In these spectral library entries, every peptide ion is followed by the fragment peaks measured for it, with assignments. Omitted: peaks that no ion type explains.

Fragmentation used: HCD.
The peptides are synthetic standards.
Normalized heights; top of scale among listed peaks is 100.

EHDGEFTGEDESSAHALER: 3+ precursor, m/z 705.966
102.055 | 36 <a1>
110.072 | 67 <Imm-H>
120.081 | 42 <Imm-F>
159.076 | 20 <internal-TG>
173.056 | 10 <internal-DG>
175.119 | 72 <y1>
187.072 | 28 <internal-GE>
209.102 | 12 <internal-AH>
217.081 | 15 <internal-ES>
221.128 | 13 <internal-FT-CO>
239.113 | 16 <a2>
245.076 | 27 <internal-ED>
249.098 | 100 <b2-H2O>
249.124 | 15 <internal-FT>
267.109 | 78 <b2>
284.087 | 10 <internal-DGE-H2O>
288.121 | 11 <internal-TGE>
302.097 | 42 <internal-DGE>
304.163 | 17 <y2>
313.174 | 56 <y5^2>
348.696 | 11 <y6^2>
364.124 | 41 <b3-H2O>
382.136 | 22 <b3>
403.147 | 19 <internal-TGED>
417.246 | 36 <y3>
421.147 | 28 <b4-H2O>
435.727 | 15 <y8^2>
439.159 | 15 <b4>
488.282 | 87 <y4>
491.245 | 12 <y9-H2O^2>
550.192 | 48 <b5-H2O>
568.200 | 20 <b5>
625.342 | 73 <y5>
650.788 | 14 <y12^2>
687.278 | 10 <a6>
696.383 | 46 <y6>
697.257 | 16 <b6-H2O>
701.315 | 16 <y13^2>
715.274 | 14 <b6>
783.413 | 46 <y7>
816.313 | 9 <b7>
870.444 | 81 <y8>
981.479 | 10 <y9-H2O>
999.484 | 31 <y9>
1114.513 | 51 <y10>
1300.581 | 34 <y12>
1401.619 | 19 <y13>
Match probability: 99%

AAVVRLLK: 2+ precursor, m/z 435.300
115.087 | 32 <a2>
129.102 | 19 <y1-H2O>
130.086 | 18 <y1-NH3>
143.082 | 46 <b2>
143.118 | 1 <internal-AV-CO>
147.113 | 52 <y1>
171.113 | 1 <internal-AV>
214.155 | 1 <a3>
242.150 | 23 <b3>
242.186 | 1 <y2-H2O>
249.164 | 2 <b5^2>
260.197 | 9 <y2>
305.705 | 8 <b6^2>
313.222 | 2 <a4>
314.729 | 4 <y5^2>
341.217 | 2 <b4>
355.750 | 2 <y6-NH3^2>
362.247 | 2 <b7^2>
364.263 | 100 <y6^2>
373.281 | 5 <y3>
399.781 | 70 <y7^2>
426.295 | 3 <precursor-H2O^2>
426.788 | 5 <precursor-NH3^2>
468.329 | 1 <internal-VVRL>
482.345 | 1 <internal-VRLL>
497.320 | 11 <b5>
511.372 | 2 <y4-H2O>
512.357 | 1 <y4-NH3>
529.382 | 22 <y4>
610.399 | 24 <b6>
628.450 | 81 <y5>
695.492 | 11 <a7>
710.496 | 5 <y6-NH3>
723.487 | 78 <b7>
727.519 | 90 <y6>
798.556 | 13 <y7>
Match probability: 99%

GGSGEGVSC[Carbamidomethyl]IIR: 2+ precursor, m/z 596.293
115.050 | 5 <b2>
117.066 | 3 <internal-GS-CO>
127.050 | 3 <internal-GS-H2O>
145.061 | 9 <internal-GS>
159.076 | 4 <internal-GE-CO>
174.087 | 3 <a3>
175.119 | 21 <y1>
184.072 | 10 <b3-H2O>
187.071 | 16 <internal-GE>
202.082 | 7 <b3>
241.093 | 13 <b4-H2O>
244.093 | 8 <internal-GEG>
248.070 | 5 <internal-SC[Carbamidomethyl]>
259.103 | 4 <b4>
271.176 | 5 <y2-NH3>
288.203 | 11 <y2>
331.125 | 4 <internal-GSGE>
361.154 | 6 <internal-SC[Carbamidomethyl]I>
370.135 | 9 <b5-H2O>
388.145 | 3 <b5>
401.287 | 7 <y3>
427.157 | 5 <b6-H2O>
486.750 | 2 <y9-H2O^2>
526.223 | 4 <b7-H2O>
561.318 | 16 <y4>
648.349 | 88 <y5>
747.418 | 21 <y6>
786.429 | 2 <y7-H2O>
787.417 | 4 <y7-NH3>
804.439 | 100 <y7>
915.473 | 4 <y8-H2O>
933.482 | 17 <y8>
990.504 | 17 <y9>
1077.537 | 2 <y10>
Match probability: 99%

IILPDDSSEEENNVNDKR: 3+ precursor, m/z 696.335
175.119 | 19 <y1>
183.149 | 4 <internal-LP-CO>
185.092 | 7 <internal-PD-CO>
199.181 | 100 <a2>
211.144 | 2 <internal-LP>
213.087 | 13 <internal-PD>
217.082 | 2 <internal-SE>
227.175 | 70 <b2>
231.061 | 3 <internal-DD>
241.082 | 2 <internal-EE-H2O>
259.093 | 2 <internal-EE>
300.083 | 2 <internal-DDS-H2O>
303.214 | 58 <y2>
318.093 | 2 <internal-DDS>
328.114 | 27 <internal-PDD>
340.260 | 2 <b3>
415.146 | 10 <internal-PDDS>
418.241 | 5 <y3>
441.200 | 3 <internal-LPDD>
502.177 | 3 <internal-EEEN>
515.257 | 3 <y4-NH3>
532.284 | 17 <y4>
583.252 | 5 <y15^3>
631.223 | 5 <internal-PDDSSE>
631.354 | 9 <y5>
667.303 | 2 <y11^2>
710.819 | 4 <y12^2>
728.370 | 2 <y6-NH3>
745.398 | 8 <y6>
759.823 | 2 <y13-NH3^2>
768.333 | 6 <y13^2>
825.846 | 6 <y14^2>
842.413 | 4 <y7-NH3>
859.440 | 13 <y7>
865.372 | 3 <y15-H2O^2>
865.862 | 5 <y15-NH3^2>
874.372 | 18 <y15^2>
930.917 | 4 <y16^2>
971.458 | 3 <y8-NH3>
988.483 | 11 <y8>
1099.518 | 2 <b10>
1117.534 | 10 <y9>
1229.545 | 2 <y10-NH3>
1246.565 | 5 <y10>
1333.602 | 6 <y11>
1420.631 | 4 <y12>
1535.656 | 2 <y13>
1650.687 | 3 <y14>
Match probability: 99%